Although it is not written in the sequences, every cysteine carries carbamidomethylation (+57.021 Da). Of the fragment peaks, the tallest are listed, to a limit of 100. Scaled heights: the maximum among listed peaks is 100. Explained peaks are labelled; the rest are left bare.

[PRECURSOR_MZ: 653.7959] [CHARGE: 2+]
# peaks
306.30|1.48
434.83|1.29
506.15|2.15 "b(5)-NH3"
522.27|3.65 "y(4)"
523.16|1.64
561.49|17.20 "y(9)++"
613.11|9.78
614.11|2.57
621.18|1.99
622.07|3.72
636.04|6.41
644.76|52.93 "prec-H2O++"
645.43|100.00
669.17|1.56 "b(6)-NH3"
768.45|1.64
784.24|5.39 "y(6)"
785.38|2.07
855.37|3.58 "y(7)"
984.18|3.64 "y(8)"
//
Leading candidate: QGHEAYVEM[Oxidation]AR (prob. 99%)
Modifications: oxidation on M9; Precursor error: +0.0 ppm; Organism: Homo sapiens; Residues the ladder does not order: Q1-G2, Y6-V7, E8-R11

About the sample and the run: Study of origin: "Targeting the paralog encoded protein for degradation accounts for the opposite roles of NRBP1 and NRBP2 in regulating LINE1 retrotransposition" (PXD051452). Sampled organism(s): Homo sapiens. Peptides were generated by digestion with trypsin. Low-resolution MS/MS; allow 0.5 m/z on fragment masses.